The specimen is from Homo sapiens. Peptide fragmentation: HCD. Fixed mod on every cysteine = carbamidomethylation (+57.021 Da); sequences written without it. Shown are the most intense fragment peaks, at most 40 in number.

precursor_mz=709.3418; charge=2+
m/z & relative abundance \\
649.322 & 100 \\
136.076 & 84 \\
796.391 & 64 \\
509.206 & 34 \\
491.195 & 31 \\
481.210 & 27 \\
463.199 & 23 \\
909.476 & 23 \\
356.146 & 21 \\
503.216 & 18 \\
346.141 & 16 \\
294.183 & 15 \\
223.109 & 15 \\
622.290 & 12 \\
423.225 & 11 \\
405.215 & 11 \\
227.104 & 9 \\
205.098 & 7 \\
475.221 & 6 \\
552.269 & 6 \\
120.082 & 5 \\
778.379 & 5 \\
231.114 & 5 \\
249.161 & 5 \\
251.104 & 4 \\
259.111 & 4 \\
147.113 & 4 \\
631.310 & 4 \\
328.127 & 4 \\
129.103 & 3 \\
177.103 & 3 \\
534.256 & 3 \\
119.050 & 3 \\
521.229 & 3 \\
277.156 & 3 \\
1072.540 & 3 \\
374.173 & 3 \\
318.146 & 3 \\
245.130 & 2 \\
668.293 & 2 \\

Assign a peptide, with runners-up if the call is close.
[Gln->pyro-Glu]-QFSYLFPEEFK, probability 99%

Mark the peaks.
imm. F at 120.082, y1-H2O+ at 129.103, imm. Y at 136.076, y1+ at 147.113, int. SY-CO at 223.109, int. PE at 227.104, a2+ at 231.114, int. FP at 245.130, int. SY at 251.104, b2+ at 259.111, y2-NH3+ at 277.156, y2+ at 294.183, a3+ at 318.146, b3-H2O+ at 328.127, b3+ at 346.141, int. PEE at 356.146, int. FPE at 374.173, y3-H2O+ at 405.215, y3+ at 423.225, a4+ at 481.210, b4-H2O+ at 491.195, int. FPEE at 503.216, b4+ at 509.206, y4-H2O+ at 534.256, y4+ at 552.269, b5+ at 622.290, y5-H2O+ at 631.310, y5+ at 649.322, y6-H2O+ at 778.379, y6+ at 796.391, y7+ at 909.476, y8+ at 1072.540